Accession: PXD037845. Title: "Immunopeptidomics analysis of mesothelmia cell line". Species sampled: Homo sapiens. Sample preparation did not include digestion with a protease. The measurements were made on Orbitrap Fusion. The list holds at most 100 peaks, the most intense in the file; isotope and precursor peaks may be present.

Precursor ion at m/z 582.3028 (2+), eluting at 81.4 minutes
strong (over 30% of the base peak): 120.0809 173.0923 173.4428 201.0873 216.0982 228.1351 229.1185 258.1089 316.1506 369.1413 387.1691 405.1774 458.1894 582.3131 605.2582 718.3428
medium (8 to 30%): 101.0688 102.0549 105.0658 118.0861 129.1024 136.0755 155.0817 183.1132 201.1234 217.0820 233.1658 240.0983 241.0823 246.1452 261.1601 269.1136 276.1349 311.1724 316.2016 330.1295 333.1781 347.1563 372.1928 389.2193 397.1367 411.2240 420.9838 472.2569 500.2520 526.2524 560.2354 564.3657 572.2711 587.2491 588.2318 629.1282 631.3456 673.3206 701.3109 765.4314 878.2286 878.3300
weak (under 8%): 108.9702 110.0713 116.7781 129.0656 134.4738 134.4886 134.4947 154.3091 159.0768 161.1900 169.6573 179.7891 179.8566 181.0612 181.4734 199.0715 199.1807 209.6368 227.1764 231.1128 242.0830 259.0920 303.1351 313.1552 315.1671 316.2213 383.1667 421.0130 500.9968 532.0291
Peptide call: AEEQFILSQV, near certain, 99%
Modified residues: none
Monoisotopic mass: 1162.5870 Da
Intensity explained: 44%
Bond coverage: 8 of 9
Protein: Dynactin subunit 3 (DCTN3, O75935)
Location: 89-98
Precursor neutral mass: 1162.591 Da
Order not shown by the fragments: A1-E2
Assigned peaks: 102.0549 (imm E); 118.0861 (y1); 120.0809 (imm F); 173.0923 (a2); 201.0873 (b2); 228.1351 (y2-H2O); 229.1185 (y2-NH3); 246.1452 (y2); 315.1671 (y3-H2O); 316.1506 (y3-NH3); 330.1295 (b3); 333.1781 (y3); 387.1691 (internal EQF-H2O); 389.2193 (internal QFI); 405.1774 (internal EQF); 458.1894 (b4); 587.2491 (b5-H2O); 588.2318 (b5-NH3); 605.2582 (b5); 701.3109 (b6-NH3); 718.3428 (b6)